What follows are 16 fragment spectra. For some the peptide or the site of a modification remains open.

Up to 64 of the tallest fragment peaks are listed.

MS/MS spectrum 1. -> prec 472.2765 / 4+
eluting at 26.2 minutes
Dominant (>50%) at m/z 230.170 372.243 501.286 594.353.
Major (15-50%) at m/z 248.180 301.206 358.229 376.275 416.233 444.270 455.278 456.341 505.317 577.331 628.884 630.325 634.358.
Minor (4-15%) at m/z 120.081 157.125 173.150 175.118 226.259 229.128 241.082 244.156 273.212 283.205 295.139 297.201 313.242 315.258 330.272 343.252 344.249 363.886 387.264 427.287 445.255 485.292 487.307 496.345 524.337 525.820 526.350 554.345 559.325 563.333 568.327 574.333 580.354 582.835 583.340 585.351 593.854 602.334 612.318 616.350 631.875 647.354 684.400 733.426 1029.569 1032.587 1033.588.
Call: [TMT6plex]-AAEEPS[Dehydrated]K[TMT6plex]VEEK[TMT6plex]
Posterior probability: 90%
Explained intensity: 56%
Interpreted peaks: 376.275: y1, 505.317: y2, 634.358: y3, 733.426: y4, 580.354: y6^2+, 628.884: y7^2+, 301.206: b1, 372.243: b2, 501.286: b3, 630.325: b4, 577.331: b7^2+, 487.307: y2-18, 244.156: y2-18^2+, 616.350: y3-18, 684.400: y8-18^2+, 612.318: b4-18, 568.327: b7-18^2+, 273.212: a1, 344.249: a2, 602.334: a4, 427.287: S[Dehydrated]K[TMT6plex] internal, 524.337: PS[Dehydrated]K[TMT6plex] internal, 526.350: S[Dehydrated]K[TMT6plex]V internal, 230.170: intact tag

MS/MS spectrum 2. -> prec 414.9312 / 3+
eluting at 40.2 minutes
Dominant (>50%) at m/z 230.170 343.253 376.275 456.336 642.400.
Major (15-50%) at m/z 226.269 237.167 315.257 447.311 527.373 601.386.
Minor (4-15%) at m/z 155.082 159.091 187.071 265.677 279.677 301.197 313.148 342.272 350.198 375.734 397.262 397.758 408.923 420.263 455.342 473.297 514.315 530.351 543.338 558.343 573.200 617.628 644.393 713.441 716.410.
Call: [TMT6plex]-ILADAT[Dehydrated]AK[TMT6plex]
Posterior probability: 90%
Explained intensity: 78%
Interpreted peaks: 376.275: y1, 447.311: y2, 530.351: y3, 265.677: y3^2+, 601.386: y4, 301.197: y4^2+, 716.410: y5, 343.253: b1, 456.336: b2, 527.373: b3, 642.400: b4, 713.441: b5, 350.198: y5-17^2+, 315.257: a1, 408.923: parent-18^3+, 155.082: AT[Dehydrated] internal, 187.071: AD internal, 230.170: intact tag

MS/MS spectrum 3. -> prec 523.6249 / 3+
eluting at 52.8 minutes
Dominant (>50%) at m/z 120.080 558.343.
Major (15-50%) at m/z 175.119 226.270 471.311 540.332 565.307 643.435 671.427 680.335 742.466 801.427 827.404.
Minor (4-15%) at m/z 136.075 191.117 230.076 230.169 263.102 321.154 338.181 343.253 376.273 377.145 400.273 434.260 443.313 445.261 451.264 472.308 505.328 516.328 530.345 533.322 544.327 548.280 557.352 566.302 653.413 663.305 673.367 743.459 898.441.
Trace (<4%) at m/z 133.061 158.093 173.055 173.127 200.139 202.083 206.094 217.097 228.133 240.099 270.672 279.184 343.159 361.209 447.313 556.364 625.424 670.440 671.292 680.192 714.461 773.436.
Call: [TMT6plex]-LGASLAFN[Deamidated]NIYR
Posterior probability: 98%
Explained intensity: 77%
Interpreted peaks: 175.119: y1, 338.181: y2, 451.264: y3, 565.307: y4, 680.335: y5, 827.404: y6, 898.441: y7, 343.253: b1, 400.273: b2, 471.311: b3, 558.343: b4, 671.427: b5, 742.466: b6, 158.093: y1-17, 321.154: y2-17, 548.280: y4-17, 663.305: y5-17, 540.332: b4-18, 653.413: b5-18, 443.313: a3, 530.345: a4, 643.435: a5, 200.139: NI-28 internal, 202.083: N[Deamidated]N-28 internal, 228.133: NI internal, 230.076: N[Deamidated]N internal, 263.102: FN[Deamidated] internal, 343.159: N[Deamidated]NI internal, 377.145: FN[Deamidated]N internal, 120.080: imm(F), 136.075: imm(Y), 230.169: intact tag

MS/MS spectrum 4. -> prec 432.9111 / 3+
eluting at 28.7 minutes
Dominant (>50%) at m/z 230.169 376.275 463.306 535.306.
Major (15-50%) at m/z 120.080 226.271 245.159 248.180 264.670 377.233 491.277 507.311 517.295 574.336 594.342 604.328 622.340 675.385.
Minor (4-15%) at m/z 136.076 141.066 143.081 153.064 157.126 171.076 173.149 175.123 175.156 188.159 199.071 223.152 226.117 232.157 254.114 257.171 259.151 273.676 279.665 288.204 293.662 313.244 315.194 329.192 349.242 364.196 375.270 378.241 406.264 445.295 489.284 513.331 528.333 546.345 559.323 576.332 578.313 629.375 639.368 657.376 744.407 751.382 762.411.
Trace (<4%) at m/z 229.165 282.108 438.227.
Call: [TMT6plex]-FGTSET[Dehydrated]SK[TMT6plex]
Posterior probability: 85%
Explained intensity: 70%
Interpreted peaks: 376.275: y1, 463.306: y2, 232.157: y2^2+, 546.345: y3, 273.676: y3^2+, 675.385: y4, 762.411: y5, 377.233: b1, 535.306: b3, 622.340: b4, 751.382: b5, 445.295: y2-18, 223.152: y2-18^2+, 528.333: y3-18, 264.670: y3-18^2+, 657.376: y4-18, 329.192: y4-18^2+, 744.407: y5-18, 517.295: b3-18, 604.328: b4-18, 349.242: a1, 406.264: a2, 507.311: a3, 594.342: a4, 143.081: T[Dehydrated]S-28 internal, 153.064: T[Dehydrated]S-18 internal, 171.076: T[Dehydrated]S internal, 120.080: imm(F), 230.169: intact tag

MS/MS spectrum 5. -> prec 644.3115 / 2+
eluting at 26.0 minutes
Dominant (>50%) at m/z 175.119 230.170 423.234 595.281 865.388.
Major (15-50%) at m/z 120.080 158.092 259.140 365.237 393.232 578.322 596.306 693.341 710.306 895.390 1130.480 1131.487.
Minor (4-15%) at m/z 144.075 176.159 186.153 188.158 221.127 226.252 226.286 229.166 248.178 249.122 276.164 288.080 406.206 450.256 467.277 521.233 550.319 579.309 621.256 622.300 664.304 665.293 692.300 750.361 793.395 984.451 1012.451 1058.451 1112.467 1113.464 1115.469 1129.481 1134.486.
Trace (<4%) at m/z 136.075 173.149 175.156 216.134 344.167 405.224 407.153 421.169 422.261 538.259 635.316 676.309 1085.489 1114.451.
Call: [TMT6plex]-YGQN[Deamidated]GDFTR
Posterior probability: 99%
Explained intensity: 74%
Interpreted peaks: 175.119: y1, 276.164: y2, 423.234: y3, 538.259: y4, 595.281: y5, 710.306: y6, 895.390: y8, 393.232: b1, 450.256: b2, 578.322: b3, 693.341: b4, 750.361: b5, 865.388: b6, 1012.451: b7, 158.092: y1-17, 259.140: y2-17, 405.224: y3-18, 406.206: y3-17, 521.233: y4-17, 692.300: y6-18, 676.309: b4-17, 365.237: a1, 422.261: a2, 550.319: a3, 635.316: parent-18^2+, 221.127: FT-28 internal, 249.122: FT internal, 288.080: N[Deamidated]GD internal, 421.169: GDFT internal, 120.080: imm(F), 136.075: imm(Y), 230.170: intact tag

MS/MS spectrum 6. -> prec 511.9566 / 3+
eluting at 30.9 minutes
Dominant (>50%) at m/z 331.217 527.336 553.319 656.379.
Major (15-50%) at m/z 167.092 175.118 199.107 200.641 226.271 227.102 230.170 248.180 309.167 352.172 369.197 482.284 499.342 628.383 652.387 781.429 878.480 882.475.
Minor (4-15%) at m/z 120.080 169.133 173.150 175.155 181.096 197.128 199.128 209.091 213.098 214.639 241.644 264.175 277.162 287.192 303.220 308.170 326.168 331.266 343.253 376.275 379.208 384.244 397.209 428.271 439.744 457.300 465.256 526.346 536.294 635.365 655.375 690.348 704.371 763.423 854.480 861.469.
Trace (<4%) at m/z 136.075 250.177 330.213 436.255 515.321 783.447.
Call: [TMT6plex]-TPVEPEVAIH[Carbamidomethyl]R
Posterior probability: 90%
Explained intensity: 74%
Interpreted peaks: 175.118: y1, 369.197: y2, 482.284: y3, 241.644: y3^2+, 553.319: y4, 277.162: y4^2+, 652.387: y5, 781.429: y6, 878.480: y7, 439.744: y7^2+, 331.217: b1, 428.271: b2, 527.336: b3, 656.379: b4, 882.475: b6, 352.172: y2-17, 465.256: y3-17, 536.294: y4-17, 635.365: y5-17, 763.423: y6-18, 303.220: a1, 499.342: a3, 628.383: a4, 854.480: a6, 169.133: PV-28 internal, 197.128: PV internal, 199.107: EP-28 internal, 209.091: EP-18 internal, 227.102: EP internal, 308.170: IH[Carbamidomethyl] internal, 326.168: PVE internal, 379.208: AIH[Carbamidomethyl] internal, 397.209: PEVA internal, 704.371: PEVAIH[Carbamidomethyl] internal, 230.170: intact tag

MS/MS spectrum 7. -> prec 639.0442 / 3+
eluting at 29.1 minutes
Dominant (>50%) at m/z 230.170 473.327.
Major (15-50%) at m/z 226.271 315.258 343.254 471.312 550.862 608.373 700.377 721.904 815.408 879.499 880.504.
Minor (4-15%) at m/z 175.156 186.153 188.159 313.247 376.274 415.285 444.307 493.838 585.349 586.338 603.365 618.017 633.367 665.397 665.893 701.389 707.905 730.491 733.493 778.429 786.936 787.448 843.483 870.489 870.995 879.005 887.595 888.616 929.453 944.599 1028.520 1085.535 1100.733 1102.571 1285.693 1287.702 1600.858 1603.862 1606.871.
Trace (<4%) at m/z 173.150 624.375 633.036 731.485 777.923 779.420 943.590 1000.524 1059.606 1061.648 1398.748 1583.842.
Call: [TMT6plex]-IQN[Deamidated]NDNVGK[TMT6plex]PK[TMT6plex]
Posterior probability: 85%
Alternatives: [TMT6plex]-IQNN[Deamidated]DNVGK[TMT6plex]PK[TMT6plex] (15%)
Positional isomers that this scan does not fully resolve.
Explained intensity: 62%
Interpreted peaks (top candidate): 376.274: y1, 473.327: y2, 887.595: y4, 444.307: y4^2+, 493.838: y5^2+, 1100.733: y6, 550.862: y6^2+, 608.373: y7^2+, 665.397: y8^2+, 786.936: y10^2+, 343.254: b1, 471.312: b2, 586.338: b3, 700.377: b4, 815.408: b5, 929.453: b6, 1028.520: b7, 1085.535: b8, 721.904: b9^2+, 777.923: y10-18^2+, 778.429: y10-17^2+, 315.258: a1, 1000.524: a7, 633.036: parent-18^3+, 633.367: parent-17^3+, 415.285: GK[TMT6plex] internal, 230.170: intact tag, 665.893: y8^2+ M+1

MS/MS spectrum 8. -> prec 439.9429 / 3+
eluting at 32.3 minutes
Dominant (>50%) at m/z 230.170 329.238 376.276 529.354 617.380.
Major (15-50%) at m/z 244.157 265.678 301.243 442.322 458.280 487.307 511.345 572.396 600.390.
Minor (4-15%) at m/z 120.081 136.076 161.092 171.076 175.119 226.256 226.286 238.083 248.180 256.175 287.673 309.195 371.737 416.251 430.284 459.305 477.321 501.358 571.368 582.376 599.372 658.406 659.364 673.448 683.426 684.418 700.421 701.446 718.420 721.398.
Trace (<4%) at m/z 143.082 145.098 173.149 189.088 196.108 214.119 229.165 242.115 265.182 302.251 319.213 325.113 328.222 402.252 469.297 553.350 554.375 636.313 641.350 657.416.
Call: [TMT6plex]-VLSATS[Dehydrated]ATK[TMT6plex]
Posterior probability: 55%
Alternatives: [TMT6plex]-VLSATSAT[Dehydrated]K[TMT6plex] (30%)
Positional isomers that this scan does not fully resolve.
Interpreted peaks (top candidate): 376.276: y1, 477.321: y2, 617.380: y4, 309.195: y4^2+, 329.238: b1, 442.322: b2, 529.354: b3, 600.390: b4, 265.678: y3-18^2+, 599.372: y4-18, 700.421: y5-18, 511.345: b3-18, 582.376: b4-18, 683.426: b5-18, 301.243: a1, 501.358: a3, 572.396: a4, 143.082: TS[Dehydrated]-28 internal, 171.076: TS[Dehydrated] internal, 242.115: ATS[Dehydrated] internal, 230.170: intact tag

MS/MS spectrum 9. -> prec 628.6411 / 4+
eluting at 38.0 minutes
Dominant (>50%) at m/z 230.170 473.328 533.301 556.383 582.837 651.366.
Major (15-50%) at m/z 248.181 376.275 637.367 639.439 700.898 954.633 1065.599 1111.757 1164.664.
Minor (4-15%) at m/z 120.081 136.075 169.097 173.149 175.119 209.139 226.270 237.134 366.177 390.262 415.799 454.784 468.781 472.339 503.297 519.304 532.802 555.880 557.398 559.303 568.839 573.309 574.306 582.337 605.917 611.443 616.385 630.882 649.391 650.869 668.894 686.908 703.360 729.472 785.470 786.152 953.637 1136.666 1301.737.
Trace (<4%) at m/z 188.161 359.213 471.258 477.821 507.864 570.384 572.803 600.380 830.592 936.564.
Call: [TMT6plex]-K[TMT6plex]GYEEVHVPALK[TMT6plex]PK[TMT6plex]
Posterior probability: 99%
Explained intensity: 68%
Interpreted peaks: 376.275: y1, 473.328: y2, 830.592: y3, 415.799: y3^2+, 472.339: y4^2+, 1111.757: y6, 556.383: y6^2+, 605.917: y7^2+, 936.564: b4, 468.781: b4^2+, 1065.599: b5, 533.301: b5^2+, 1164.664: b6, 582.837: b6^2+, 1301.737: b7, 651.366: b7^2+, 700.898: b8^2+, 1136.666: a6, 169.097: PA internal, 209.139: VH-28 internal, 237.134: VH internal, 366.177: EVH internal, 639.439: PALK[TMT6plex] internal, 136.075: imm(Y), 230.170: intact tag

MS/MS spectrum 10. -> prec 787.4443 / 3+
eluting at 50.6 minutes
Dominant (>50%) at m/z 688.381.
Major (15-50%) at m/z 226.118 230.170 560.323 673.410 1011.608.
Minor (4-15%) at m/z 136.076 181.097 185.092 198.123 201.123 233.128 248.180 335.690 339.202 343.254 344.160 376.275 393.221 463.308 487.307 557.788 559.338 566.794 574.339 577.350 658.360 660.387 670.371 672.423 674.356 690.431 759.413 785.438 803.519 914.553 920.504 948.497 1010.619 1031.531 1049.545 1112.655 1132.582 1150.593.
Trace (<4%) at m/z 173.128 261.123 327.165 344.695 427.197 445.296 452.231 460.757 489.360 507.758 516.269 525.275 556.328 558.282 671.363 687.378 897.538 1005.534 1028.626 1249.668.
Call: [TMT6plex]-LSGSNPYTT[Dehydrated]VTPQIINSK[TMT6plex]
Posterior probability: 55%
Alternatives: [TMT6plex]-LSGSNPYTTVT[Dehydrated]PQIINSK[TMT6plex] (25%)
Positional isomers that this scan does not fully resolve.
Interpreted peaks (top candidate): 376.275: y1, 463.308: y2, 577.350: y3, 690.431: y4, 803.519: y5, 1028.626: y7, 343.254: b1, 487.307: b3, 574.339: b4, 688.381: b5, 785.438: b6, 948.497: b7, 1049.545: b8, 1132.582: b9, 445.296: y2-18, 559.338: y3-18, 560.323: y3-17, 672.423: y4-18, 673.410: y4-17, 914.553: y6-17, 1010.619: y7-18, 1011.608: y7-17, 1112.655: y8-17, 556.328: b4-18, 670.371: b5-18, 1031.531: b8-18, 660.387: a5, 920.504: a7, 173.128: VT-28 internal, 185.092: TT[Dehydrated] internal, 198.123: PQ-28 internal, 201.123: VT internal, 226.118: PQ internal, 233.128: PY-28 internal, 261.123: PY internal, 327.165: TPQ internal, 339.202: PQI internal, 136.076: imm(Y), 230.170: intact tag

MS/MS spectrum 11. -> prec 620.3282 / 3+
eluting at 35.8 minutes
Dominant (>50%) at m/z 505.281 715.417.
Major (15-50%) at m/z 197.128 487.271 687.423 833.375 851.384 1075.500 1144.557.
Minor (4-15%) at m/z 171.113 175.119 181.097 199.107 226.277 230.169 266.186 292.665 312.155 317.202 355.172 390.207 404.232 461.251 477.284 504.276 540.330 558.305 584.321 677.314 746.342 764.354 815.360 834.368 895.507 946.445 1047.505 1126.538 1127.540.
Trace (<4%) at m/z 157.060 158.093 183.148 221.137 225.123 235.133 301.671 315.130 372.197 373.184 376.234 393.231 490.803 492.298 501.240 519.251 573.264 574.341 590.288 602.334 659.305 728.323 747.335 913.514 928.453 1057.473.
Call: [TMT6plex]-SSTPLPTIS[Dehydrated]SSAENTR
Posterior probability: 60%
Alternatives: [TMT6plex]-SSTPLPTISS[Dehydrated]SAENTR (20%); [TMT6plex]-SSTPLPTISSS[Dehydrated]AENTR (5%)
Positional isomers that this scan does not fully resolve.
Interpreted peaks (top candidate): 175.119: y1, 390.207: y3, 519.251: y4, 590.288: y5, 677.314: y6, 764.354: y7, 833.375: y8, 1047.505: y10, 1144.557: y11, 317.202: b1, 404.232: b2, 505.281: b3, 602.334: b4, 715.417: b5, 913.514: b7, 158.093: y1-17, 372.197: y3-18, 373.184: y3-17, 501.240: y4-18, 573.264: y5-17, 659.305: y6-18, 746.342: y7-18, 815.360: y8-18, 928.453: y9-18, 1126.538: y11-18, 1127.540: y11-17, 487.271: b3-18, 584.321: b4-18, 895.507: b7-18, 376.234: a2, 477.284: a3, 574.341: a4, 687.423: a5, 157.060: S[Dehydrated]S internal, 171.113: TP-28 internal, 181.097: TP-18 internal, 199.107: TP internal, 315.130: AEN internal, 230.169: intact tag

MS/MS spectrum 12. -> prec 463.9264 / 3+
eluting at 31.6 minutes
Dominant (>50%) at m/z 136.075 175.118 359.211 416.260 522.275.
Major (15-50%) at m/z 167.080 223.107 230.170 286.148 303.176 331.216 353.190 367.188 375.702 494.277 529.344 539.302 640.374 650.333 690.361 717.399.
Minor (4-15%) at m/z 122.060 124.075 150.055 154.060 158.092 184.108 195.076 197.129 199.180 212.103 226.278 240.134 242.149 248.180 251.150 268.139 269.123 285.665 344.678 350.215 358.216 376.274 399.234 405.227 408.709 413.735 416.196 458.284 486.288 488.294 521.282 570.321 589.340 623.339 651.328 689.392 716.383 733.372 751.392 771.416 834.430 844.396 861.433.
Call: [TMT6plex]-EYQT[Dehydrated]QLIQR
Posterior probability: 90%
Explained intensity: 61%
Interpreted peaks: 175.118: y1, 303.176: y2, 416.260: y3, 529.344: y4, 359.211: b1, 522.275: b2, 650.333: b3, 733.372: b4, 861.433: b5, 158.092: y1-17, 286.148: y2-17, 399.234: y3-17, 640.374: y5-17, 844.396: b5-17, 331.216: a1, 494.277: a2, 184.108: QT[Dehydrated]-28 internal, 212.103: QT[Dehydrated] internal, 242.149: QL internal, 136.075: imm(Y), 230.170: intact tag

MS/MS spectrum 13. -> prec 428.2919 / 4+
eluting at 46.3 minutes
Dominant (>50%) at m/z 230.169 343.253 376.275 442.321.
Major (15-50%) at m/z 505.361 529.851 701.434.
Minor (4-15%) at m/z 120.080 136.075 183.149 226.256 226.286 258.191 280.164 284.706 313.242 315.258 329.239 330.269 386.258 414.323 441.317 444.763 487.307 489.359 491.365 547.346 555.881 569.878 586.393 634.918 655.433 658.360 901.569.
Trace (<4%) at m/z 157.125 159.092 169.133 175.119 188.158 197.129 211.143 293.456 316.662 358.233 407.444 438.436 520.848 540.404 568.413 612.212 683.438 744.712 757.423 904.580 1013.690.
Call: [TMT6plex]-LVPLK[TMT6plex]ET[Dehydrated]IK[TMT6plex]
Posterior probability: 80%
Alternatives: [TMT6plex]-LVPLK[TMT6plex]E[Dehydrated]TIK[TMT6plex] (10%)
Positional isomers that this scan does not fully resolve.
Interpreted peaks (top candidate): 376.275: y1, 489.359: y2, 701.434: y4, 529.851: y5^2+, 586.393: y6^2+, 634.918: y7^2+, 343.253: b1, 442.321: b2, 505.361: b5^2+, 569.878: b6^2+, 520.848: y5-18^2+, 315.258: a1, 414.323: a2, 169.133: VP-28 internal, 183.149: PL-28 internal, 197.129: VP internal, 211.143: PL internal, 487.307: K[TMT6plex]E internal, 230.169: intact tag

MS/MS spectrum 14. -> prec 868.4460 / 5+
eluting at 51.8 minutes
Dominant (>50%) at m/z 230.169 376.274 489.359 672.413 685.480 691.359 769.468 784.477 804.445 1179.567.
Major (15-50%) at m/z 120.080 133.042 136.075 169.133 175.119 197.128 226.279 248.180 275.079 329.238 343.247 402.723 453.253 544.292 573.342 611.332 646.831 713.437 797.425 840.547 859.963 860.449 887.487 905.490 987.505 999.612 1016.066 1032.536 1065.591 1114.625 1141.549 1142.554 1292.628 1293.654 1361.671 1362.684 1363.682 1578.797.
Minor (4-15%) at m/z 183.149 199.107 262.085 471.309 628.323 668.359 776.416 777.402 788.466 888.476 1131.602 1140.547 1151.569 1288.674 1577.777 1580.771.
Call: [TMT6plex]-NAEFLTC[Carbamidomethyl]NIPTSNASNNMVTTEK[TMT6plex]VEN[Deamidated]GQEPVIK[TMT6plex]
Posterior probability: 90%
Explained intensity: 54%
Interpreted peaks: 376.274: y1, 489.359: y2, 685.480: y4, 343.247: y4^2+, 999.612: y7, 1114.625: y8, 1016.066: y14^2+, 1065.591: y15^2+, 1288.674: y19^2+, 544.292: b3, 691.359: b4, 804.445: b5, 905.490: b6, 1179.567: b8, 1292.628: b9, 1577.777: b12, 887.487: b6-18, 888.476: b6-17, 1151.569: a8, 169.133: PV-28 internal, 197.128: PV internal, 199.107: PT internal, 262.085: TC[Carbamidomethyl] internal, 275.079: C[Carbamidomethyl]N internal, 120.080: imm(F), 133.042: imm(C(cam)), 230.169: intact tag

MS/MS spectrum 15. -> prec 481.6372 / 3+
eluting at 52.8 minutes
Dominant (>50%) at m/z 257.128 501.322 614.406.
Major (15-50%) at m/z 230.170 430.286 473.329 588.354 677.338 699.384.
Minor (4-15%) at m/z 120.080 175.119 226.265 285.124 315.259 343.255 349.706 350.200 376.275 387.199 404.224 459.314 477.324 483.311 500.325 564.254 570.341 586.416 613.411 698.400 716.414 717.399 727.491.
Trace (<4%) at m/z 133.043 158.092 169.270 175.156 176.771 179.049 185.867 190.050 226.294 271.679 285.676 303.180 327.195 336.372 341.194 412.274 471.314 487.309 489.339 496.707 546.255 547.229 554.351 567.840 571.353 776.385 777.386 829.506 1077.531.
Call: [TMT6plex]-LSALLQE[Dehydrated]TK[TMT6plex]
Posterior probability: 60%
Alternatives: [TMT6plex]-LSALLQET[Dehydrated]K[TMT6plex] (30%)
Positional isomers that this scan does not fully resolve.
Interpreted peaks (top candidate): 376.275: y1, 477.324: y2, 588.354: y3, 716.414: y4, 829.506: y5, 343.255: b1, 430.286: b2, 501.322: b3, 614.406: b4, 727.491: b5, 459.314: y2-18, 570.341: y3-18, 285.676: y3-18^2+, 698.400: y4-18, 699.384: y4-17, 349.706: y4-18^2+, 350.200: y4-17^2+, 412.274: b2-18, 483.311: b3-18, 315.259: a1, 473.329: a3, 586.416: a4, 230.170: intact tag

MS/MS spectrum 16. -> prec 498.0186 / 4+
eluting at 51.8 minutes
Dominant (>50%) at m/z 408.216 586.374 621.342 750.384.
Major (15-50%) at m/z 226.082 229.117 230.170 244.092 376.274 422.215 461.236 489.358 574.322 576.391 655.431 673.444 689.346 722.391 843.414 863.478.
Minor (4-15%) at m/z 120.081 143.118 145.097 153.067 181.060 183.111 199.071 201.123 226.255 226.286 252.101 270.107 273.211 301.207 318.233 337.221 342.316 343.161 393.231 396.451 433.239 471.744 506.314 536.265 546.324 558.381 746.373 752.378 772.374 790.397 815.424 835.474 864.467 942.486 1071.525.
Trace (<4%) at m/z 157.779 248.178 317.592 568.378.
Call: [TMT6plex]-AC[Carbamidomethyl]LDT[Dehydrated]AVENMPSLK[TMT6plex]
Posterior probability: 75%
Interpreted peaks: 376.274: y1, 489.358: y2, 576.391: y3, 673.444: y4, 337.221: y4^2+, 301.207: b1, 461.236: b2, 574.322: b3, 689.346: b4, 772.374: b5, 843.414: b6, 942.486: b7, 1071.525: b8, 558.381: y3-18, 655.431: y4-18, 273.211: a1, 433.239: a2, 546.324: a3, 815.424: a6, 270.107: DT[Dehydrated]A internal, 343.161: VEN internal, 230.170: intact tag

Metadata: The sample was prepared from Homo sapiens. Sample conditions: strain: SaOS-2; material: osteosarcoma cells; tmt mix: MST4 overexpression and empty vector control, three replicates each. The digest was prepared with trypsin. Recorded with HCD fragmentation (instrument: Orbitrap Fusion).